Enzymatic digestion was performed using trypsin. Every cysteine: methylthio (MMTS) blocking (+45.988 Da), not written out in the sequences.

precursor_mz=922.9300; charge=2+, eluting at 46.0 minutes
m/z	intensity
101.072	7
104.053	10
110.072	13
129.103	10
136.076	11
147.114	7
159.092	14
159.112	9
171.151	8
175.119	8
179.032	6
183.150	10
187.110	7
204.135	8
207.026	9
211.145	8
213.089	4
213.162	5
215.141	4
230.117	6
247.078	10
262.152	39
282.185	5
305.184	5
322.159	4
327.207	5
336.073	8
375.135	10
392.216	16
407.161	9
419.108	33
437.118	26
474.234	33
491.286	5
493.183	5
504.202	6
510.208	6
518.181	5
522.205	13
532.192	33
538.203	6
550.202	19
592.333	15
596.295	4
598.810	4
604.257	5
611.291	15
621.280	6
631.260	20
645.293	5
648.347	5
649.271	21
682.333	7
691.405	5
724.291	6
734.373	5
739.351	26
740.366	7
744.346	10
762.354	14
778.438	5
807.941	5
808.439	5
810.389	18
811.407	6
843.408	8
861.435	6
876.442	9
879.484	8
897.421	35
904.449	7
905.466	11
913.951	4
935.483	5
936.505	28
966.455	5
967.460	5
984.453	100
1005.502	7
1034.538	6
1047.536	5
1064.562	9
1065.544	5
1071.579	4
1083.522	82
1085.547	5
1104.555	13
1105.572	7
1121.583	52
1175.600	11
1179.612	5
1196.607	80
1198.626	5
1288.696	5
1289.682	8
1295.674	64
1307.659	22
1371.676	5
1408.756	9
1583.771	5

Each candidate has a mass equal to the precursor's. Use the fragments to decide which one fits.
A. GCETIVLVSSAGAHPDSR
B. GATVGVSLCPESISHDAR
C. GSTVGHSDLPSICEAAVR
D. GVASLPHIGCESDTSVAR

Candidate A, GCETIVLVSSAGAHPDSR.

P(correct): 90%
Peaks accounted for:
175.119,y1+ +R
262.152,y2+ +S
474.234,y4+ +PD
611.291,y5+ +H
682.333,y6+ +A
739.351,y7+ +G
810.389,y8+ +A
897.421,y9+ +S
984.453,y10+ +S
1083.522,y11+ +V
1196.607,y12+ +L
598.810,y12++
1295.674,y13+ +V
648.347,y13++
1408.756,y14+ +I
207.026,b2+ +GC
336.073,b3+ +E
437.118,b4+ +T
550.202,b5+ +I
649.271,b6+ +V
762.354,b7+ +L
419.108,b4-H2O+
532.192,b5-H2O+
631.260,b6-H2O+
744.346,b7-H2O+
843.408,b8-H2O+
179.032,a2+
522.205,a5+
621.280,a6+
159.112,internal VS-CO
187.110,internal VS
213.089,internal PD
213.162,internal IV
215.141,internal TI
493.183,internal CETI
110.072,immonium H